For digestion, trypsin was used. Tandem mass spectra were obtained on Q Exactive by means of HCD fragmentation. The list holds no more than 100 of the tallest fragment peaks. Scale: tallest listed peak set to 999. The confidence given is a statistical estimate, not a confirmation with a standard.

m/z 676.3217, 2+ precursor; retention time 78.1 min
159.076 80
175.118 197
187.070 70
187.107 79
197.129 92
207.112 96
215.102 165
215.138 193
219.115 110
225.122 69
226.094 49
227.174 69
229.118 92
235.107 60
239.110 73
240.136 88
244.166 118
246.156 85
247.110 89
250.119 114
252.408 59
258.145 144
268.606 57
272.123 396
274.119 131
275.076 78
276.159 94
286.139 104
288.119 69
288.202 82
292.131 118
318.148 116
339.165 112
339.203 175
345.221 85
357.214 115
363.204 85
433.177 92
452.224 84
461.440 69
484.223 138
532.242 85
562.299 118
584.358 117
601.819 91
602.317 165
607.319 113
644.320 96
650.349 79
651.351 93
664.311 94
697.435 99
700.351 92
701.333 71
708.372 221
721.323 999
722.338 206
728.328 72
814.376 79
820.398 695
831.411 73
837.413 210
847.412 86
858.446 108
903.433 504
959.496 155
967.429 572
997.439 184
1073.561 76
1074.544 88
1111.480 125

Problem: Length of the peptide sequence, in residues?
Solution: The peptide has 12 residues.

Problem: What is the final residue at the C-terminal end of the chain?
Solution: The residue is arginine (R).

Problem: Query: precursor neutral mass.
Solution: First m/z − 1.00728, then × 2: 1350.629 Da.

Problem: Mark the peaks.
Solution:
175.118	y1+
187.107	a2+
215.102	b2+
272.123	b3+
286.139	int(DGI)
318.148	int(GIM[Oxidation])
433.177	int(DGIM[Oxidation])
484.223	y8++
532.242	b5+
644.320	prec-CH4SO++
664.311	y5+
721.323	y6+
820.398	y7+
903.433	y8-CH4SO+
967.429	y8+

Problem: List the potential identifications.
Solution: VDGIM[Oxidation]VGC[Carbamidomethyl]ETVR (confidence 99%)

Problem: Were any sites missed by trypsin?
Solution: None present.

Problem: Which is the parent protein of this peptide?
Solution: 2,5-diamino-6-ribosylamino-4(3H)-pyrimidinone 5'-phosphate reductase (ribD2, O66747), residues 48 to 59.